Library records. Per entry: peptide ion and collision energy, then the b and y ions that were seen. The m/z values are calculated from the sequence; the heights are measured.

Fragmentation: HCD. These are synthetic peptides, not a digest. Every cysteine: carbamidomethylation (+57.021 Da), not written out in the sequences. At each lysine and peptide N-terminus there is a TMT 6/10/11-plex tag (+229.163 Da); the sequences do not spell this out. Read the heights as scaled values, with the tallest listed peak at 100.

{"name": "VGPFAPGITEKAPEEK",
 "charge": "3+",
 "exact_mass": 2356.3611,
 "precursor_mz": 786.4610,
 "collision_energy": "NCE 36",
 "msms": {"329.239": [100, "b(1)"], "366.210": [3, "y(4)^2"], "376.276": [42, "y(1)"], "386.260": [55, "b(2)"], "483.313": [3, "b(3)"], "505.318": [28, "y(2)"], "580.358": [29, "y(6)^2"], "630.381": [35, "b(4)"], "634.361": [6, "y(3)"], "644.879": [10, "y(7)^2"], "695.403": [16, "y(8)^2"], "701.418": [58, "b(5)"], "731.414": [89, "y(4)"], "751.945": [5, "y(9)^2"], "778.466": [34, "b(11)^2"], "780.456": [10, "y(10)^2"], "798.471": [2, "b(6)"], "802.451": [32, "y(5)"], "813.985": [24, "b(12)^2"], "828.982": [58, "y(11)^2"], "855.493": [16, "b(7)"], "864.501": [12, "y(12)^2"], "927.032": [4, "b(14)^2"], "938.035": [3, "y(13)^2"], "968.577": [6, "b(8)"], "986.561": [9, "y(14)^2"], "991.554": [3, "b(15)^2"], "1015.072": [20, "y(15)^2"], "1069.624": [2, "b(9)"], "1159.709": [4, "y(6)"], "1198.667": [3, "b(10)"], "1288.751": [1, "y(7)"], "1389.799": [1, "y(8)"]}}

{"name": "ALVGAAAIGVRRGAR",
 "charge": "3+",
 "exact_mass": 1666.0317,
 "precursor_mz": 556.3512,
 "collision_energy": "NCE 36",
 "msms": {"175.119": [91, "y(1)"], "246.156": [10, "y(2)"], "301.207": [68, "b(1)"], "303.178": [31, "y(3)"], "357.728": [5, "y(6)^2"], "386.238": [6, "y(7)^2"], "414.291": [44, "b(2)"], "442.780": [5, "y(8)^2"], "459.279": [14, "y(4)"], "478.299": [3, "y(9)^2"], "513.360": [25, "b(3)"], "549.336": [14, "y(11)^2"], "570.381": [34, "b(4)"], "577.847": [24, "y(12)^2"], "604.887": [18, "b(11)^2"], "615.380": [3, "y(5)"], "627.381": [22, "y(13)^2"], "641.418": [55, "b(5)"], "682.938": [9, "b(12)^2"], "683.923": [31, "y(14)^2"], "711.449": [26, "b(13)^2"], "712.456": [57, "b(6)"], "746.967": [100, "b(14)^2"], "783.493": [52, "b(7)"], "896.577": [7, "b(8)"]}}

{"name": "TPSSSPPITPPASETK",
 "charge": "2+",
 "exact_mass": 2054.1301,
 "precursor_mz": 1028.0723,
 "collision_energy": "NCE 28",
 "msms": {"331.218": [54, "b(1)"], "376.276": [10, "y(1)"], "477.323": [15, "y(2)"], "515.303": [6, "b(3)"], "602.335": [15, "b(4)"], "606.366": [4, "y(3)"], "683.893": [49, "y(11)^2"], "689.367": [69, "b(5)"], "693.398": [7, "y(4)"], "764.435": [1, "y(5)"], "786.419": [1, "b(6)"], "861.488": [5, "y(6)"], "862.967": [28, "y(15)^2"], "958.541": [100, "y(7)"], "996.556": [18, "b(8)"], "1059.588": [22, "y(8)"], "1097.604": [50, "b(9)"], "1172.672": [2, "y(9)"], "1269.725": [9, "y(10)"], "1362.747": [2, "b(12)"], "1366.778": [40, "y(11)"], "1453.810": [5, "y(12)"], "1540.842": [2, "y(13)"], "1578.821": [3, "b(14)"], "1724.927": [9, "y(15)"]}}

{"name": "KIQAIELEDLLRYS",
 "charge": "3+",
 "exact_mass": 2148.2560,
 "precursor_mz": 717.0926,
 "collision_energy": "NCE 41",
 "msms": {"269.113": [8, "y(2)"], "294.218": [35, "b(1)^2"], "350.760": [26, "b(2)^2"], "414.789": [100, "b(3)^2"], "425.214": [9, "y(3)"], "450.308": [60, "b(4)^2"], "506.850": [28, "b(5)^2"], "538.298": [7, "y(4)"], "571.371": [50, "b(6)^2"], "587.428": [19, "b(1)"], "627.913": [13, "b(7)^2"], "651.382": [47, "y(5)"], "692.434": [9, "b(8)^2"], "700.512": [5, "b(2)"], "749.948": [48, "b(9)^2"], "766.409": [14, "y(6)"], "806.490": [4, "b(10)^2"], "828.571": [10, "b(3)"], "895.452": [8, "y(7)"], "899.608": [7, "b(4)"], "1008.536": [8, "y(8)"], "1012.692": [3, "b(5)"], "1137.579": [8, "y(9)"], "1141.734": [4, "b(6)"], "1321.700": [5, "y(11)"]}}